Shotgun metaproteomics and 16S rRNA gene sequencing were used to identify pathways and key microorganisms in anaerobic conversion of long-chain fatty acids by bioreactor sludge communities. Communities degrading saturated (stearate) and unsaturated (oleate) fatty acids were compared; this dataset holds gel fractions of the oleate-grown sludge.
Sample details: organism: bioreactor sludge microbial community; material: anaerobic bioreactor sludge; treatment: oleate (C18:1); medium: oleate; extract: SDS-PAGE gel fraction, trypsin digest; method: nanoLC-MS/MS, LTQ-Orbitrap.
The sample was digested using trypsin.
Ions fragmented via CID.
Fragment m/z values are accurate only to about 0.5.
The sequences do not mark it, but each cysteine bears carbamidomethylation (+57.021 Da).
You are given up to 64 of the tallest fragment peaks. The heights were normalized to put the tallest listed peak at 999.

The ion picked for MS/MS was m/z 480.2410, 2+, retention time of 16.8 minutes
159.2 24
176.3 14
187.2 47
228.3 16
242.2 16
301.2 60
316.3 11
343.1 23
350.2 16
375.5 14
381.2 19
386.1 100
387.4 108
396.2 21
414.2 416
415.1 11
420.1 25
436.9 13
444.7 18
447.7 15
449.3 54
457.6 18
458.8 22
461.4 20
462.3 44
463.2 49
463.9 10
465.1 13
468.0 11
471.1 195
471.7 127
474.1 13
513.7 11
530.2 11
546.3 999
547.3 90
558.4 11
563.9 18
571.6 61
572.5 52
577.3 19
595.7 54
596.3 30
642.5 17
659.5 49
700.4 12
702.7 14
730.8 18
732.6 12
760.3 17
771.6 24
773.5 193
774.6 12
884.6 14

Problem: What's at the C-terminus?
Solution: Arginine, R.

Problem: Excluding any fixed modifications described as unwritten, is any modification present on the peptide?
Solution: No, none to report.

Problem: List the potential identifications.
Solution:
  SVNIPCNR: 99%

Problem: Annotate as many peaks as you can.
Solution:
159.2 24 a2
176.3 14 n/a
187.2 47 b2
228.3 16 n/a
242.2 16 n/a
301.2 60 b3
316.3 11 n/a
343.1 23 n/a
350.2 16 n/a
375.5 14 n/a
381.2 19 n/a
386.1 100 n/a
387.4 108 y6^2+
396.2 21 b4-H2O
414.2 416 b4
415.1 11 b4 isotope
420.1 25 n/a
436.9 13 n/a
444.7 18 n/a
447.7 15 n/a
449.3 54 y3
457.6 18 n/a
458.8 22 n/a
461.4 20 n/a
462.3 44 n/a
463.2 49 n/a
463.9 10 n/a
465.1 13 n/a
468.0 11 n/a
471.1 195 p-H2O^2+
471.7 127 n/a
474.1 13 n/a
513.7 11 n/a
530.2 11 n/a
546.3 999 y4
547.3 90 y4 isotope
558.4 11 n/a
563.9 18 n/a
571.6 61 n/a
572.5 52 n/a
577.3 19 n/a
595.7 54 n/a
596.3 30 n/a
642.5 17 n/a
659.5 49 y5
700.4 12 n/a
702.7 14 n/a
730.8 18 n/a
732.6 12 n/a
760.3 17 n/a
771.6 24 n/a
773.5 193 y6
774.6 12 y6 isotope
884.6 14 n/a

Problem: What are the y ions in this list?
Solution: y3, y4, y5 and y6.

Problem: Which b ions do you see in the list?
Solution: b2, b3 and b4.

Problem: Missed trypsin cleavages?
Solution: No, none.

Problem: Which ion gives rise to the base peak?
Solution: mz=546.3; ion=y4; description=the last 4 residues (PCNR), charge 1+